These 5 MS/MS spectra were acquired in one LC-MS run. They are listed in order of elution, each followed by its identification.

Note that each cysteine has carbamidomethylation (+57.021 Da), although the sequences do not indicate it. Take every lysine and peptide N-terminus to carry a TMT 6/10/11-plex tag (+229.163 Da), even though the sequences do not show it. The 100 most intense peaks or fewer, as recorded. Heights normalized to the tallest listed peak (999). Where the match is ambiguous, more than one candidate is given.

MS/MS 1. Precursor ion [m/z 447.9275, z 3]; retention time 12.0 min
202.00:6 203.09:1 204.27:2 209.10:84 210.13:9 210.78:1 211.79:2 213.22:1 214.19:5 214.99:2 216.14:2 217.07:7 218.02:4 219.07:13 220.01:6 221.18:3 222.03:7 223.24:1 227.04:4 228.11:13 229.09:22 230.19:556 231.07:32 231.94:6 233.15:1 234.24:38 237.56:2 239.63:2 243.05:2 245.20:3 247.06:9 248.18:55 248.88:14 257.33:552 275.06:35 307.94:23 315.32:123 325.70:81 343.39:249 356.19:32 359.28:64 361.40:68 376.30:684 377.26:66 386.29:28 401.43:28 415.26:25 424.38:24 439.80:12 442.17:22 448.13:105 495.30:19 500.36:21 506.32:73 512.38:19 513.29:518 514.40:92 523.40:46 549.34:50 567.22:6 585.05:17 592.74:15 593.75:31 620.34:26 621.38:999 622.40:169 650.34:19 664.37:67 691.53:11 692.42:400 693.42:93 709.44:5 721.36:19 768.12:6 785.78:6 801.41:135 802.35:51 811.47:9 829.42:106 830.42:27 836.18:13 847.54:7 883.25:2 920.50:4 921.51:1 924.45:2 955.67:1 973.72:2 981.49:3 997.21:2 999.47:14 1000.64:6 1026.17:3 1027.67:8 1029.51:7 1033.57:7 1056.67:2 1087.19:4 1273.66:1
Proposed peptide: IYDAHHK
Posterior probability: 0.99
Calculated mass: 1340.7607 Da
Matched intensity: 71%
Bonds covered: 6 of 6
Neutral mass: 1340.761 Da
Ion assignments: 257.33 -> y2 2+; 315.32 -> a1; 325.70 -> y3 2+; 343.39 -> b1; 359.28 -> y1-NH3; 361.40 -> y4 2+; 376.30 -> y1; 377.26 -> y1 iso1; 415.26 -> b5 2+; 442.17 -> prec-H2O 3+; 500.36 -> y6 2+; 506.32 -> b2; 513.29 -> y2; 514.40 -> y2 iso1; 621.38 -> b3; 622.40 -> b3 iso1; 692.42 -> b4; 693.42 -> b4 iso1; 829.42 -> b5; 830.42 -> b5 iso1

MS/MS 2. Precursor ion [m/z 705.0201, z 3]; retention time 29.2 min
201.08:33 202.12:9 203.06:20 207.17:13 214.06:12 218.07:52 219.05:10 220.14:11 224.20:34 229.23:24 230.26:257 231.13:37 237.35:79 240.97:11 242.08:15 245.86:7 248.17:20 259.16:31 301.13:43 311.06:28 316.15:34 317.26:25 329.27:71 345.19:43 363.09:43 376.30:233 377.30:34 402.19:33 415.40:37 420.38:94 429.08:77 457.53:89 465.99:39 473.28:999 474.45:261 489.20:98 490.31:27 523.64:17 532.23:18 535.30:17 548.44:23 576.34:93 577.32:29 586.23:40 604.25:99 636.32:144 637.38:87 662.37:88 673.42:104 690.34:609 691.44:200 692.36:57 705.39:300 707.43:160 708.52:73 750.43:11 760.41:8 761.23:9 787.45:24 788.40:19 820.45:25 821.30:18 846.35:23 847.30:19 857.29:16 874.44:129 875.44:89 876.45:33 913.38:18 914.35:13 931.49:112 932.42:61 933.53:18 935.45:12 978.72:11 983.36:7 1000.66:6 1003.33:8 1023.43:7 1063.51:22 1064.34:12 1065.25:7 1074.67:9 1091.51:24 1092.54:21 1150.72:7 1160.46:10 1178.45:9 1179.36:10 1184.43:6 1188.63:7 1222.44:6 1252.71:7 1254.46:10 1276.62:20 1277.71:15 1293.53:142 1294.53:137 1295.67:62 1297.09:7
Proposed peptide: VCSNPSGCSDIAYPK
Posterior probability: 0.99
Calculated mass: 2112.0386 Da
Matched intensity: 62%
Bonds covered: 13 of 14
Neutral mass: 2112.038 Da
Ion assignments: 237.35 -> y2 2+; 329.27 -> b1; 376.30 -> y1; 377.30 -> y1 iso1; 473.28 -> y2; 474.45 -> y2 iso1; 489.20 -> b2; 490.31 -> b2 iso1; 576.34 -> b3; 577.32 -> b3 iso1; 636.32 -> y3; 662.37 -> a4; 690.34 -> b4; 691.44 -> b4 iso1; 707.43 -> y4; 708.52 -> y4 iso1; 787.45 -> b5; 820.45 -> y5; 874.44 -> b6; 875.44 -> b6 iso1; 931.49 -> b7; 932.42 -> b7 iso1; 1091.51 -> b8; 1293.53 -> b10; 1294.53 -> b10 iso1

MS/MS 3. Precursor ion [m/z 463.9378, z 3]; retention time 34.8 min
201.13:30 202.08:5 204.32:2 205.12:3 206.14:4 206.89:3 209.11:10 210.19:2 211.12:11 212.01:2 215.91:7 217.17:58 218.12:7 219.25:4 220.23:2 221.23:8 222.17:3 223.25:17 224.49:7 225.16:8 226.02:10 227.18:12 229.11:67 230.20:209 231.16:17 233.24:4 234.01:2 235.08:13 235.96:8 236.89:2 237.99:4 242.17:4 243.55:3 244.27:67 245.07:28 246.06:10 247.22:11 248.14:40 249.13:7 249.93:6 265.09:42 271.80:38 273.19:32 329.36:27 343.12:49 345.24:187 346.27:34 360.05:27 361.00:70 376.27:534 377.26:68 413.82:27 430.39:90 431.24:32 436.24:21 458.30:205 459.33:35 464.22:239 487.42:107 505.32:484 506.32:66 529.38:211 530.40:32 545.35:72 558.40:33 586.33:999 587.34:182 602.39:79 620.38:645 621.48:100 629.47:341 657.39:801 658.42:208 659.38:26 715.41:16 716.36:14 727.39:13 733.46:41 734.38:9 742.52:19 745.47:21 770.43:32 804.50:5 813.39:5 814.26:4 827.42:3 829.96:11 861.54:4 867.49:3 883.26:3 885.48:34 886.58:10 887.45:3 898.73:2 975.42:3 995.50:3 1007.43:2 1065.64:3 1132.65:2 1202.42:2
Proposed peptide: DLAGALDEK
Posterior probability: 0.99
Calculated mass: 1388.7917 Da
Matched intensity: 73%
Bonds covered: 8 of 8
Neutral mass: 1388.792 Da
Ion assignments: 329.36 -> b5 2+; 345.24 -> b1; 376.27 -> y1; 377.26 -> y1 iso1; 430.39 -> a2; 458.30 -> b2; 459.33 -> b2 iso1; 487.42 -> y2-H2O; 505.32 -> y2; 506.32 -> y2 iso1; 529.38 -> b3; 530.40 -> b3 iso1; 586.33 -> b4; 587.34 -> b4 iso1; 602.39 -> y3-H2O; 620.38 -> y3; 621.48 -> y3 iso1; 657.39 -> b5; 658.42 -> b5 iso1; 733.46 -> y4; 734.38 -> y4 iso1; 770.43 -> b6; 885.48 -> b7; 886.58 -> b7 iso1

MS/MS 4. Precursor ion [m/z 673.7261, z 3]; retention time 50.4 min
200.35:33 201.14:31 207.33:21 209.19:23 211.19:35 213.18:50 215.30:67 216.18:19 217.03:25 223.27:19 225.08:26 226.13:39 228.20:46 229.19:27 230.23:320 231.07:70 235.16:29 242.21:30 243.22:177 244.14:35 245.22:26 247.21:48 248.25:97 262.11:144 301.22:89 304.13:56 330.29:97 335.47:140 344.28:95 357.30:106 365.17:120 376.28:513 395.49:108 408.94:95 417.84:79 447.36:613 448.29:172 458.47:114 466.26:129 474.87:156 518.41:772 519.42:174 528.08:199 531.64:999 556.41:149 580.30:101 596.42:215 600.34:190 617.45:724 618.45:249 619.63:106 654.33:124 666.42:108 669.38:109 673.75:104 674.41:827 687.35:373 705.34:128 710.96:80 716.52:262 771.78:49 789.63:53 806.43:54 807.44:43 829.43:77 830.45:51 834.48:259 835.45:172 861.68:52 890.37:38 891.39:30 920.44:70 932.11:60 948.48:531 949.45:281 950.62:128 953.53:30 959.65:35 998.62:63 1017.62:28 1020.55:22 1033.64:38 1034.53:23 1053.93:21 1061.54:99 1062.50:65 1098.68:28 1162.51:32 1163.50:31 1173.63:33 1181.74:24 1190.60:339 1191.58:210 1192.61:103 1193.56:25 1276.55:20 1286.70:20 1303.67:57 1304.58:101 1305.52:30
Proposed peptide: AGQNSFNLELVVAAK
Posterior probability: 0.99
Calculated mass: 2018.1566 Da
Matched intensity: 57%
Bonds covered: 12 of 14
Neutral mass: 2018.156 Da
Ion assignments: 301.22 -> b1; 330.29 -> a2; 344.28 -> b5 2+; 376.28 -> y1; 447.36 -> y2; 448.29 -> y2 iso1; 474.87 -> b7 2+; 518.41 -> y3; 519.42 -> y3 iso1; 531.64 -> b8 2+; 600.34 -> b4; 617.45 -> y4; 618.45 -> y4 iso1; 669.38 -> b5-H2O; 687.35 -> b5; 716.52 -> y5; 806.43 -> a6; 834.48 -> b6; 835.45 -> b6 iso1; 948.48 -> b7; 949.45 -> b7 iso1; 1061.54 -> b8; 1062.50 -> b8 iso1; 1173.63 -> b9-NH3; 1190.60 -> b9; 1191.58 -> b9 iso1; 1286.70 -> b10-NH3; 1303.67 -> b10

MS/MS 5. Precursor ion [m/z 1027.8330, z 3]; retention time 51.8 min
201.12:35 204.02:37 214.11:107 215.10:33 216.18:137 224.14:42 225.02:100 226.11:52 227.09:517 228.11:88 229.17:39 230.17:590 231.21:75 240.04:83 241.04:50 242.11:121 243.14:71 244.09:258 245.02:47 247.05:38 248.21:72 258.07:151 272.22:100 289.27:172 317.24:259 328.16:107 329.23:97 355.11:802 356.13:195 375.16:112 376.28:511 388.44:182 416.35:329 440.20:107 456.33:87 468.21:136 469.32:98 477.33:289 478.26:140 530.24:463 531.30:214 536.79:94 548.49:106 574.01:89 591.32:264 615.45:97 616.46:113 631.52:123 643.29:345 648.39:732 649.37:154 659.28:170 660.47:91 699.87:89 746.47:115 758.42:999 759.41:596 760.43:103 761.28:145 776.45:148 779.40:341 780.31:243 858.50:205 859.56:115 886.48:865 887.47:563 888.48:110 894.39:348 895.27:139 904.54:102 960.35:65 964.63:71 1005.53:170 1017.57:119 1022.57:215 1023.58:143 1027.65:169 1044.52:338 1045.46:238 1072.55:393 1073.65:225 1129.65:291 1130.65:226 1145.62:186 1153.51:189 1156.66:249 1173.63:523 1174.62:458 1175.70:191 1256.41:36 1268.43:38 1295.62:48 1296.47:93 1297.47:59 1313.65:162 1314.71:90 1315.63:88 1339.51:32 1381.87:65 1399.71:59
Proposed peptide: SVNLDQWTPEQIQCMQDMGNTK
Posterior probability: 0.99
Calculated mass: 3080.4771 Da
Matched intensity: 55%
Bonds covered: 18 of 21
Neutral mass: 3080.477 Da
Ion assignments: 289.27 -> a1; 317.24 -> b1; 376.28 -> y1; 416.35 -> b2; 477.33 -> y2; 530.24 -> b3; 531.30 -> b3 iso1; 591.32 -> y3; 643.29 -> b4; 648.39 -> y4; 649.37 -> y4 iso1; 758.42 -> b5; 759.41 -> b5 iso1; 779.40 -> y5; 858.50 -> a6; 886.48 -> b6; 887.47 -> b6 iso1; 894.39 -> y6; 895.27 -> y6 iso1; 1005.53 -> y15 2+ or y7-NH3; 1022.57 -> y7; 1023.58 -> y7 iso1; 1044.52 -> a7; 1072.55 -> b7; 1073.65 -> b7 iso1; 1145.62 -> a8; 1153.51 -> y8; 1173.63 -> b8; 1174.62 -> b8 iso1; 1295.62 -> y9-H2O; 1313.65 -> y9; 1314.71 -> y9 iso1; 1399.71 -> b10

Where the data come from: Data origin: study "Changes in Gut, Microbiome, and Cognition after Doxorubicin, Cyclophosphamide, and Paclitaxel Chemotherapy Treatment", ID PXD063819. Sample origin: Mus musculus. Mice were treated with chemotherapy (doxorubicin, cyclophosphamide and paclitaxel) to relate intestinal inflammation, gut microbiome changes and cognitive changes. Proteins were quantified in one TMT multiplex combining treated and control samples, split into basic-pH super-fractions. Protein reduced, alkylated, chloroform/methanol extracted, trypsin digested, TMT 10-plex labelled and pooled; high-pH reversed-phase fractionation into 18 super-fractions; nanoLC C18 on Orbitrap Eclipse with SPS-MS3 reporter quantification. Proteins were cut into peptides with trypsin. Spectra from Orbitrap Eclipse. Low-resolution MS/MS; allow 0.5 m/z on fragment masses.